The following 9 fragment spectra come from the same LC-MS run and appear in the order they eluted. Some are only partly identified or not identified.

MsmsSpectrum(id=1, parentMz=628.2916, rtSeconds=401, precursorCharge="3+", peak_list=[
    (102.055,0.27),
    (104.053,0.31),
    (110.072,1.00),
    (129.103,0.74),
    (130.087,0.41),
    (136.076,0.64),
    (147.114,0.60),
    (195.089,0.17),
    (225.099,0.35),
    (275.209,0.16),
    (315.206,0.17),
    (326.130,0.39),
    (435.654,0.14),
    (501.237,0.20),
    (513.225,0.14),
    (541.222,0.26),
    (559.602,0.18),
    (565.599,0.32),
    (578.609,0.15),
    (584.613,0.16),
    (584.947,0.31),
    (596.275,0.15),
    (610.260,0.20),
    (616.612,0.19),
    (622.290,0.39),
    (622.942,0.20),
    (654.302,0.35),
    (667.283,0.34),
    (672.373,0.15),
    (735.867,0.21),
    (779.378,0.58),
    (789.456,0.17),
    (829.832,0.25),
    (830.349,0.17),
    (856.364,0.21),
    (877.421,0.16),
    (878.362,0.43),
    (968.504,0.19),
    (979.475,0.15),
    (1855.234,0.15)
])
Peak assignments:
102.055  imm E
104.053  imm M
110.072  imm H
129.103  y1-H2O
130.087  y1-NH3
147.114  y1
195.089  internal GH
225.099  internal HS
275.209  y2
326.130  b3
513.225  a6
541.222  b6
584.613  y18+++
584.947  y18+++ M+1
622.290  precursor-H2O+++
654.302  b7
735.867  y15++
779.378  y16++
979.475  y10
Assignment: MGHSGAIVEGSGTDAESKK and a sodium ion in place of a proton (+21.982 Da), position not fixed by the fragments
ID confidence: low
Measured neutral mass: 1881.853 Da

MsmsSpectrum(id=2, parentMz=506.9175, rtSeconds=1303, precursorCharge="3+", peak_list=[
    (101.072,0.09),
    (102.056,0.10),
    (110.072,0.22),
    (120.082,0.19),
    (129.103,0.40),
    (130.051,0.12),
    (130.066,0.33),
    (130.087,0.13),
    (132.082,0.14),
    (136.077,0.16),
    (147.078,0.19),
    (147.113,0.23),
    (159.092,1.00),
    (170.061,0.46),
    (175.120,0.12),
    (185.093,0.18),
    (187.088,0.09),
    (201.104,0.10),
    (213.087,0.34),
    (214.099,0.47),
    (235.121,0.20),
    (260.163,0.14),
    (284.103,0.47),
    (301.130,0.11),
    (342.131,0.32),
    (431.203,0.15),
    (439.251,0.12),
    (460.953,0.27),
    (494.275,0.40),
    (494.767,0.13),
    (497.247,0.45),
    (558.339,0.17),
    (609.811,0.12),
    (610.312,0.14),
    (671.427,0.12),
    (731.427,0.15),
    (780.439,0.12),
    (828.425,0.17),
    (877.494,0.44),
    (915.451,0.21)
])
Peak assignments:
101.072  imm Q
102.056  imm E
110.072  imm H
130.051  y1-NH3
147.078  y1
159.092  imm W
260.163  y2
284.103  b2-NH3
301.130  b2
342.131  internal PDE
439.251  y8++
494.275  y4
494.767  y9-H2O++
609.811  y11++
610.312  y11++ M+1
780.439  y7
877.494  y8
Assignment: WNPDEPSAKPHLQ
ID confidence: very high
Monoisotopic mass: 1517.7263 Da; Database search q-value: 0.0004; Measured neutral mass: 1517.731 Da

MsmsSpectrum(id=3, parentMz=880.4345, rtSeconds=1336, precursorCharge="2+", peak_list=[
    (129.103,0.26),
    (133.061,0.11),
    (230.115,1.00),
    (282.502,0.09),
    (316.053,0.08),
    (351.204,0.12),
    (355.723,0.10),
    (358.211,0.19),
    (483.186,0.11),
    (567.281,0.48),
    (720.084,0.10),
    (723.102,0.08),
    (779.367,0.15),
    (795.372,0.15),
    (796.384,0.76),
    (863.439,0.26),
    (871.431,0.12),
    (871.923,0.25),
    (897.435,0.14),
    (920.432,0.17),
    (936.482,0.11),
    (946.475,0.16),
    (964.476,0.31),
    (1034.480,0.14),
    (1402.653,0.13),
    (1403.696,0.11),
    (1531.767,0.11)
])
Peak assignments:
133.061  y1
230.115  y2
351.204  b4-H2O
358.211  y3
483.186  internal EDHT
567.281  internal PPEDK
779.367  y7-NH3
795.372  y14++
796.384  y7
863.439  b8
871.431  precursor-H2O++
871.923  precursor-NH3++
897.435  y8
936.482  a9
946.475  b9-H2O
964.476  b9
1402.653  b13
Assignment: LGPTLEDHTPPEDKPN
ID confidence: high
Monoisotopic mass: 1758.8424 Da; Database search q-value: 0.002; Measured neutral mass: 1758.854 Da

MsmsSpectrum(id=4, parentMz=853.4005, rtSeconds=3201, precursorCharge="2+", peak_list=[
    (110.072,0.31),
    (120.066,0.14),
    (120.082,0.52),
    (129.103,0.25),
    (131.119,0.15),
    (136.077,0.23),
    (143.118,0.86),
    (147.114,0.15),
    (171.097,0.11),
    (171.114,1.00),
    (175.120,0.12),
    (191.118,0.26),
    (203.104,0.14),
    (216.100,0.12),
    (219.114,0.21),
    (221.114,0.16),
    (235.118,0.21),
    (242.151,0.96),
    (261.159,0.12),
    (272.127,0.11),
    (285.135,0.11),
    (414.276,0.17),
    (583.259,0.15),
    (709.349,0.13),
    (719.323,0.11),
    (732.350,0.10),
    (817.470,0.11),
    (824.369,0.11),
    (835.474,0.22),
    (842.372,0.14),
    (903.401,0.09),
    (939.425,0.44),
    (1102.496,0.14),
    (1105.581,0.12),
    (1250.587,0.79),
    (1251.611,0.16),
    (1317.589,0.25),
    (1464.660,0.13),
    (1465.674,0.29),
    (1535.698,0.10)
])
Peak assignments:
110.072  imm H
120.066  y1
120.082  imm F
136.077  imm Y
143.118  a2
171.114  b2
191.118  internal AF-CO
203.104  y2-H2O
216.100  internal SQ
219.114  internal AF
221.114  y2
235.118  internal PH
242.151  b3
285.135  internal HF
719.323  internal PHFSYS
824.369  y7-H2O
842.372  y7
939.425  y8
1102.496  y9
1317.589  y11
1464.660  y12
1535.698  y13
Assignment: AVAFSQYPHFSYSTT
ID confidence: very high
Monoisotopic mass: 1704.7784 Da; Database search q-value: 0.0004; Measured neutral mass: 1704.786 Da

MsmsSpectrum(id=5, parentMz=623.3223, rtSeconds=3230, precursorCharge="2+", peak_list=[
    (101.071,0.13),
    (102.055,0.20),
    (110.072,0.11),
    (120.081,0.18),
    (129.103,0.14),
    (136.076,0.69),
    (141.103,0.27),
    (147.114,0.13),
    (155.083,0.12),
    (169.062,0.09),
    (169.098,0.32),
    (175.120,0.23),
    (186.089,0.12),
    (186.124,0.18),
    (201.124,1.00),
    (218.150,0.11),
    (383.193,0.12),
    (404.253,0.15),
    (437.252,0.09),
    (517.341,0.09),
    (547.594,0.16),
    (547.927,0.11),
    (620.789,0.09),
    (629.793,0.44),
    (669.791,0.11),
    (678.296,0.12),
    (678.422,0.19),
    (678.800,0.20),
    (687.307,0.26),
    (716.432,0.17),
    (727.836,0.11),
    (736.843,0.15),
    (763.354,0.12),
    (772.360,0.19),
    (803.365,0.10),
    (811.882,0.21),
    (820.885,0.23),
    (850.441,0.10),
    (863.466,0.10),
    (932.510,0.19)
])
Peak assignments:
155.083  b2
175.120  y1
383.193  b4
863.466  y8
Assignment: PGLDTITNTSAR
ID confidence: very low
Measured neutral mass: 1244.630 Da

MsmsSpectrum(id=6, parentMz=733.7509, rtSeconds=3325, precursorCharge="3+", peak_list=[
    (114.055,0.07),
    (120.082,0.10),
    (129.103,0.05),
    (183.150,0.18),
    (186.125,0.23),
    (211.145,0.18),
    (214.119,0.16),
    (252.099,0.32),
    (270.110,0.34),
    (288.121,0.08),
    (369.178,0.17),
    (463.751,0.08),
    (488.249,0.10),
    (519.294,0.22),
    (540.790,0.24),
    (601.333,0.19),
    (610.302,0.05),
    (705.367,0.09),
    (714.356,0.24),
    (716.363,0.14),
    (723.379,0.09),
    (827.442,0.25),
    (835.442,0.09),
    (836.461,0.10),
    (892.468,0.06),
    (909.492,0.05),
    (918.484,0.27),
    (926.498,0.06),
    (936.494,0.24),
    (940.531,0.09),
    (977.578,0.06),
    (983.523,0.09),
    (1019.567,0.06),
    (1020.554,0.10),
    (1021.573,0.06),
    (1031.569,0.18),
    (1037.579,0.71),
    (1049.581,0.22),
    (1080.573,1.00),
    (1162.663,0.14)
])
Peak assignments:
129.103  y1-H2O
183.150  internal IP-CO
186.125  a2
211.145  internal IP
214.119  b2
519.294  y9++
610.302  y5-NH3
714.356  y6
827.442  y7
835.442  b9
918.484  b10-H2O
936.494  b10
940.531  y8
1019.567  y9-H2O
1020.554  y9-NH3
1031.569  b11-H2O
1037.579  y9
1049.581  b11
1162.663  b12
Assignment: NVIGGHSGITIIPLISQTNHK
ID confidence: high
Monoisotopic mass: 2198.2172 Da; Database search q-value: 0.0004; Measured neutral mass: 2198.231 Da

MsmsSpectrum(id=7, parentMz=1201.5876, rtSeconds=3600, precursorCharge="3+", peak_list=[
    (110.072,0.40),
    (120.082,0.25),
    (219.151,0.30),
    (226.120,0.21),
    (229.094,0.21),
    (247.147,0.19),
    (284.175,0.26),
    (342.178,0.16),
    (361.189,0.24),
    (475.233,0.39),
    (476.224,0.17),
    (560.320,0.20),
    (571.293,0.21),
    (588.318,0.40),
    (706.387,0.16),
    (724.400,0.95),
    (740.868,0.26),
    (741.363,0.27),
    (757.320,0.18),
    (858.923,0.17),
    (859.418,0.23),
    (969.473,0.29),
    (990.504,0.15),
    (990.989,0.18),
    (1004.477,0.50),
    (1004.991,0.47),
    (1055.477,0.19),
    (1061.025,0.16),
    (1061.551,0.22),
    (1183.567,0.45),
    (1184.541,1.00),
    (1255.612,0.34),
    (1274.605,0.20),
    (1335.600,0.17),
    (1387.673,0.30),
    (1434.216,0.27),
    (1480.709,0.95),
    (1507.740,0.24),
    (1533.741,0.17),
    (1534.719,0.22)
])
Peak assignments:
110.072  imm H
120.082  imm F
219.151  a2
226.120  internal PQ
229.094  internal NN
247.147  b2
284.175  y2
342.178  internal NNI
361.189  b3
475.233  b4
476.224  y8-NH3++
560.320  a5
571.293  b5-NH3
588.318  b5
706.387  y6-H2O
724.400  y6
740.868  y12++
741.363  y12++ M+1
757.320  internal PQTWED
858.923  b14++
859.418  b14++ M+1
990.989  y17-H2O++
1004.477  b17++
1061.025  b18++
1255.612  y10
1335.600  b11-NH3
1480.709  y12
Assignment: FVNNIFPYHGYIHNYGAIPQTWEDPTIEHK isolated at M+2
ID confidence: moderate
Also possible: FVNNIFPYHGYIHN[+0.9840]YGAIPQTWEDPTIEHK isolated at M+1 - very low
Deamidation and a 13C precursor both add about 1 Da.
Measured neutral mass: 3601.741 Da (M+2 peak)

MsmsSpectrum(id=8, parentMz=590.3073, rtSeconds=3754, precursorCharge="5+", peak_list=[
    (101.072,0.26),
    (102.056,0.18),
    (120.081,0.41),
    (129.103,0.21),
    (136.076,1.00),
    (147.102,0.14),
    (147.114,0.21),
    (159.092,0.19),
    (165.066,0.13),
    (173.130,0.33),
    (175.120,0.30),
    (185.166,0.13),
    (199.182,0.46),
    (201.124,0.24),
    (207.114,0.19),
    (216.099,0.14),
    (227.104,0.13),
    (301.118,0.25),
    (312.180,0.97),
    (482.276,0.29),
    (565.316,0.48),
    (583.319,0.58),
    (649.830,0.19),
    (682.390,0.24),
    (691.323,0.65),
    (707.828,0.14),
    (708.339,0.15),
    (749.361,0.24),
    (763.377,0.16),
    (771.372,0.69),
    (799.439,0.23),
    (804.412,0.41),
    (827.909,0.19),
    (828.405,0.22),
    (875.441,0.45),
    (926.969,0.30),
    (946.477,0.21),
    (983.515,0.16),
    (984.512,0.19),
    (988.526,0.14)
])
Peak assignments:
101.072  imm Q
102.056  a1
136.076  imm Y
173.130  internal VT-CO
175.120  y1
201.124  internal VT
301.118  internal N[+0.9840]GQ
312.180  y2
482.276  b4
565.316  b5-H2O
583.319  b5
682.390  b6
691.323  y5
804.412  y6
875.441  y7
926.969  y15++
983.515  y16++
988.526  y8
Assignment: ERPVTVN[+0.9840]GQIVSRPMMYLALTYDHR
ID confidence: moderate
Also possible: ERPVTVNGQ[+0.9840]IVSRPMMYLALTYDHR - very low
Measured neutral mass: 2946.500 Da

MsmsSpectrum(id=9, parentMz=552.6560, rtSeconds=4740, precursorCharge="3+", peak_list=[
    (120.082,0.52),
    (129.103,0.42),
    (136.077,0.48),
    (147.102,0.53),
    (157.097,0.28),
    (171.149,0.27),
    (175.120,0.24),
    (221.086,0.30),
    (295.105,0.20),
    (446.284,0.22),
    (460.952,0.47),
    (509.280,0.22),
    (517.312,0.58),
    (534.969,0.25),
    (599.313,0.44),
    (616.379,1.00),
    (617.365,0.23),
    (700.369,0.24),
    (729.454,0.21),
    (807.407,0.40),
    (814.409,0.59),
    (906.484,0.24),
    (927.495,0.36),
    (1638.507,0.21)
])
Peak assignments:
175.120  y1
517.312  y5
616.379  y6
700.369  b7
814.409  b8
927.495  b9
Assignment: KN[+0.9840]NTGLANILVATLGR
ID confidence: low
Also possible: KNN[+0.9840]TGLANILVATLGR - low
The site of the modification is ambiguous.
Measured neutral mass: 1654.946 Da

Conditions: In terms of species, the sample is from Saccharomyces cerevisiae. Recorded for this sample: material: mitochondria; genotype: fmp40 deletion; method: Orbitrap Exploris 480, DDA positive mode. The sample was digested using trypsin. The technique used to fragment the peptides was HCD.